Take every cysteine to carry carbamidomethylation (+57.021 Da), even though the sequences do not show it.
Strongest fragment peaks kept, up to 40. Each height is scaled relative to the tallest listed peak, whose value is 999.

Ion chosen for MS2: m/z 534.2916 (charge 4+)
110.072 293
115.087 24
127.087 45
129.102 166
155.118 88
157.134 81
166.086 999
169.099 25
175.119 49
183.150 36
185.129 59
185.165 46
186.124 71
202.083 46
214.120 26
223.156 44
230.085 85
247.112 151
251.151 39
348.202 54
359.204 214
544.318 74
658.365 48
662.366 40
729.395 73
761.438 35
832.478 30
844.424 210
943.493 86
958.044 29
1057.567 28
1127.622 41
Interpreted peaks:
175.119: y1 +R
359.204: y3 +PS
544.318: y5 +GK
658.365: y6 +N
729.395: y7 +A
844.424: y8 +D
943.493: y9 +V
1127.622: y11 +AL
247.112: b2 +VM[+15.9949]
662.366: y13-NH3(2+)
348.202: internal PLH
110.072: imm H
Match: VM[+15.9949]PLHISNVALVDANGKPSR
P(correct): 90%
Molecular formula: C92H156N28O28S
Calculated mass: 2133.1365 Da
Precursor mass error: +0.4 ppm
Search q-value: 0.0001
From protein: Large ribosomal subunit protein uL24 (rplX, Q0K630)
Position in protein: 60-79
Taxon: Cupriavidus necator
Measured neutral mass: 2133.137 Da

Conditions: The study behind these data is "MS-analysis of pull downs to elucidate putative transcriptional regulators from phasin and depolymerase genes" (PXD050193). Sample origin: Cupriavidus necator H16. Sample conditions: strain: Re2058/pCB113 (derived from H16); material: promoter pull-down eluate from crude protein extract; medium: mineral salts medium with canola oil and urea; treatment: promoter DNA pull-down. Protein cleavage by trypsin. Which instrument? Q Exactive HF. Fragment peaks have been charge-reduced to 1+ wherever their charge could be determined.